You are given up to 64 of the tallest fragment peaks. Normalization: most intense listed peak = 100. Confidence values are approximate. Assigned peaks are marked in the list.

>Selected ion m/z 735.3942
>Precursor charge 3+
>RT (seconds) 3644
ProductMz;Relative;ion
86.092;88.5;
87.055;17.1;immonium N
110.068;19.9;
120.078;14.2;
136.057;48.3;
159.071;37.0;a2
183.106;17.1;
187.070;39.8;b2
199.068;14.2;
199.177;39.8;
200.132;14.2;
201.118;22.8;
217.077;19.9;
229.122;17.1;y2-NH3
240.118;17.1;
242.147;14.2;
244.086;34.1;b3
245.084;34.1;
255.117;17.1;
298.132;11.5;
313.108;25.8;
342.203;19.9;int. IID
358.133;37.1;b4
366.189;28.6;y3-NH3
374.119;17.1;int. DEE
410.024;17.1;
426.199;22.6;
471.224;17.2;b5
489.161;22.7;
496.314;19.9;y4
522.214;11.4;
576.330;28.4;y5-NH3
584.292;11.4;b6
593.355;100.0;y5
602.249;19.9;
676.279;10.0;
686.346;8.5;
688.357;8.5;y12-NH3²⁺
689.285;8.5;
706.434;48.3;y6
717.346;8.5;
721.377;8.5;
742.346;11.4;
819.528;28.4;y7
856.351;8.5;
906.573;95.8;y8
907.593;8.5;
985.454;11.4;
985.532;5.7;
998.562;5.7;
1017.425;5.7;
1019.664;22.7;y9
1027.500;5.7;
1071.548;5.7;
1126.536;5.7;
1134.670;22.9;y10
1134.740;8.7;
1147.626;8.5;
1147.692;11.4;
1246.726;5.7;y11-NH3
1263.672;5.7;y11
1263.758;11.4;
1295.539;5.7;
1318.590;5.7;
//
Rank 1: DAGNIIIDEEDISLLPLHAR
P(correct): 0.99
Calculated mass: 2203.1485 Da
Precursor error: +5.6 ppm
Share of listed intensity explained: 49%
Backbone bonds with an ion: 13 of 19
Neutral mass: 2203.161 Da

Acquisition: Cleavage enzyme: trypsin.